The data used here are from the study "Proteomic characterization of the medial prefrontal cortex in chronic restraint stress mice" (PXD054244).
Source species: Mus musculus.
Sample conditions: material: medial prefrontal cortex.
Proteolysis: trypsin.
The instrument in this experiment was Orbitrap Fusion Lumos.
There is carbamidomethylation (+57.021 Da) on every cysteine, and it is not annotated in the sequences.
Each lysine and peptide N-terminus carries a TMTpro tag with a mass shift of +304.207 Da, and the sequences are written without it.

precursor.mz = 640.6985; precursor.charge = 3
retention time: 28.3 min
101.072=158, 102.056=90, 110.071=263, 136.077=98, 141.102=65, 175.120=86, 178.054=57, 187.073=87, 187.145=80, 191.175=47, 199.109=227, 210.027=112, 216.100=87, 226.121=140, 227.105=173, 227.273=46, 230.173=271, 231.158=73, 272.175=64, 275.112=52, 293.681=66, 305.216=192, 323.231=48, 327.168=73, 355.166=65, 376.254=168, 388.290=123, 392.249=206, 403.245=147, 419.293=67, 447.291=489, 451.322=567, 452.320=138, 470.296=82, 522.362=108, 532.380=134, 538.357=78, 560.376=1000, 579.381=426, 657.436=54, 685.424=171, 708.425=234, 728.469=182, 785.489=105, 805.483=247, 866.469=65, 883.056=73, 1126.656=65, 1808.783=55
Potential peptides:
1. AALPAGEGGSPEGAK 99%
PTMs: only the fixed ones; Share of listed intensity explained: 64%; Neutral mass: 1919.074 Da; Order taken from the database: E7-S10
Peaks accounted for:
- 102.06: imm. E
- 187.07: int(GE)
- 199.11: int(PE-CO)
- 226.12: int(PAG)
- 227.11: int(PE)
- 305.22: whole tag
- 355.17: int(PAGE)
- 376.25: b1
- 403.25: y5++
- 419.29: a2
- 447.29: b2
- 451.32: y1
- 522.36: y2
- 532.38: a3
- 560.38: b3
- 579.38: y3
- 657.44: b4
- 708.43: y4
- 728.47: b5
- 785.49: b6
- 805.48: y5